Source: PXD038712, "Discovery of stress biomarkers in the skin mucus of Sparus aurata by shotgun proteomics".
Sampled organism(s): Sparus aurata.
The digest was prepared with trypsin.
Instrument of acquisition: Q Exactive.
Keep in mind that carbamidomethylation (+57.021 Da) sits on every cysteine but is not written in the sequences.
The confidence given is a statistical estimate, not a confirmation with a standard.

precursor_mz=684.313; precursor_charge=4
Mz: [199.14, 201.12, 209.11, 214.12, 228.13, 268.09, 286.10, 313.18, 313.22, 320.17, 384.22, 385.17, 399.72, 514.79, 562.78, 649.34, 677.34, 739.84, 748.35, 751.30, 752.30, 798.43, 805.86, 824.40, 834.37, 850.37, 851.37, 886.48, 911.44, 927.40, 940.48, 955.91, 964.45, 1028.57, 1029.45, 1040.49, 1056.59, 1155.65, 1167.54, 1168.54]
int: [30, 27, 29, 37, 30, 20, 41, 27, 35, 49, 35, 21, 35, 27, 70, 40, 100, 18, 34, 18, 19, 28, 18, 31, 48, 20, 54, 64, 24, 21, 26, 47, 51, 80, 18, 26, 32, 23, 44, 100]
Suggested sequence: RYPPYFGGEGDENQGGPDQGNRPAR
Match probability: 0.90
Calculated mass: 2733.2280 Da; Share of listed intensity explained: 36%; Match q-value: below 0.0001; Measured neutral mass: 2733.223 Da; Order not fixed by the main ion series: R1-Y2, P4-Y5, G8-G10, E12-Q14, G15-D18, Q19-R25
Peak identities: 677.34 b5 | 562.78 y11++ | 320.17 b2 | 955.91 y19++ | 649.34 a5 | 399.72 y7++ | 748.35 y14++ | 824.40 b6 | 209.11 b3++ | 798.43 y7 | 927.40 y18++ | 739.84 y14-NH3++ | 1029.45 y20++ | 805.86 y15++